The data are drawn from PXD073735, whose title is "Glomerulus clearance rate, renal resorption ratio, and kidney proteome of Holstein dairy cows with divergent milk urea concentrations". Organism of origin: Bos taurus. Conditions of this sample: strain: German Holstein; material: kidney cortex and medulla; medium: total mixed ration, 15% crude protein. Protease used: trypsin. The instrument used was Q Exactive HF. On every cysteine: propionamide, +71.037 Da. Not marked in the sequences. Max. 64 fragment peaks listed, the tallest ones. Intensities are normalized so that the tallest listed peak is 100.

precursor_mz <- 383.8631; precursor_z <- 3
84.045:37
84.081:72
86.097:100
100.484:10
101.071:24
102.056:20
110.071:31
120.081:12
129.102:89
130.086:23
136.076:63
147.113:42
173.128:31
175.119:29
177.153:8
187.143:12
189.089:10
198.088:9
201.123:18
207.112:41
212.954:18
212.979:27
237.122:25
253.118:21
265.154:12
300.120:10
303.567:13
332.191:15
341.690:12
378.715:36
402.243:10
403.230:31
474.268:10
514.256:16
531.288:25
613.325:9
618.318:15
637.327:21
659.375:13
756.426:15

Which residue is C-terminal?
Lysine [K].

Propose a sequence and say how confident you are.
TSETLSQAGQK
Posterior probability: 0.99

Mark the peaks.
immonium E-H2O (84.045) | immonium K-NH3 (84.081) | immonium L/I (86.097) | immonium Q (101.071) | immonium E (102.056) | y1-H2O (129.102) | y1-NH3 (130.086) | y1 (147.113) | b2 (189.089) | b3-H2O (300.120) | y3 (332.191) | y4 (403.230) | b5-H2O (514.256) | y5 (531.288) | y6 (618.318)

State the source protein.
Tumor protein D52 (TPD52, A0AAA9SGV5), residues 232 to 242.